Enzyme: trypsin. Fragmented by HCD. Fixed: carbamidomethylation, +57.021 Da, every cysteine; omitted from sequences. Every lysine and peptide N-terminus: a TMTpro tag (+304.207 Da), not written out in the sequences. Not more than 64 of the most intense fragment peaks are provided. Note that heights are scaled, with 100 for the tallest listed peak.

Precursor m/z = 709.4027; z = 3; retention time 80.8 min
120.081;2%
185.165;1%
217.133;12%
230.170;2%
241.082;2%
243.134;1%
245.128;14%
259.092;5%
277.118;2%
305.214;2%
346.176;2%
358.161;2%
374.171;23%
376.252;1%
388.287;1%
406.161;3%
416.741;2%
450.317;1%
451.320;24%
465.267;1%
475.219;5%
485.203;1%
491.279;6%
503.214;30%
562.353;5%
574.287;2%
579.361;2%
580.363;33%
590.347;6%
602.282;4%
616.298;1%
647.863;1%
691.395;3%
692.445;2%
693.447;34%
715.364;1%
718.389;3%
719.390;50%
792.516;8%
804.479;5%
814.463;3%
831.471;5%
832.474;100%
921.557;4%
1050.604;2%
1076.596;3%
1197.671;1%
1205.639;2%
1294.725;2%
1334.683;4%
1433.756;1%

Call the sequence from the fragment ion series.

The precursor at m/z 709.4027 with charge 3+ has a neutral mass of 2125.186 Da.

From a start of water plus a proton (19.018), the y ions read from the C-terminal end:
y1 451.320: +432.302 = K(+304.21)
y2 580.363: +129.043 = E
y3 693.447: +113.084 = L/I
y4 792.516: +99.069 = V
y5 921.557: +129.041 = E
y6 1050.604: +129.047 = E
y7 1197.671: +147.067 = F
y8 1294.725: +97.054 = P
From: last y ion; to: whole peptide (MH+); difference: 831.47 = residues not identified by this step

b-ion series, N-terminus onward, starting at 1.007 (a proton):
b1 376.252: +375.245 = A with the terminal +304.21
b2 491.279: +115.027 = D
b3 590.347: +99.068 = V
b4 719.390: +129.043 = E
b5 832.474: +113.084 = L/I
b7 1076.596: +244.122 = maybe F + P, or L/I + M; order not shown
b8 1205.639: +129.043 = E
b9 1334.683: +129.044 = E
b10 1433.756: +99.073 = V
From the final b ion to the whole peptide (MH+ minus water): 674.43 = residues not identified by this step

matched_peptide = ADVEIPFEEVLEK; calculated_mass = 2125.180 Da. The mass differences alone cannot distinguish L from I.

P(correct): 0.99
Ions assigned: 451.32 y_1, 580.36 y_2, 693.45 y_3, 792.52 y_4, 921.56 y_5, 1050.60 y_6, 1197.67 y_7, 1294.73 y_8, 647.86 y_8^2, 376.25 b_1, 491.28 b_2, 590.35 b_3, 719.39 b_4, 832.47 b_5, 1076.60 b_7, 1205.64 b_8, 1334.68 b_9, 1433.76 b_10, 814.46 b_5-H2O, 562.35 a_3, 691.40 a_4, 804.48 a_5, 217.13 internal-PF-CO, 241.08 internal-EE-H2O, 243.13 internal-EI, 245.13 internal-PF, 259.09 internal-EE, 277.12 internal-FE, 358.16 internal-EEV, 374.17 internal-PFE, 406.16 internal-FEE, 503.21 internal-PFEE, 602.28 internal-PFEEV, 715.36 internal-PFEEVL, 120.08 immonium F, 305.21 tag ion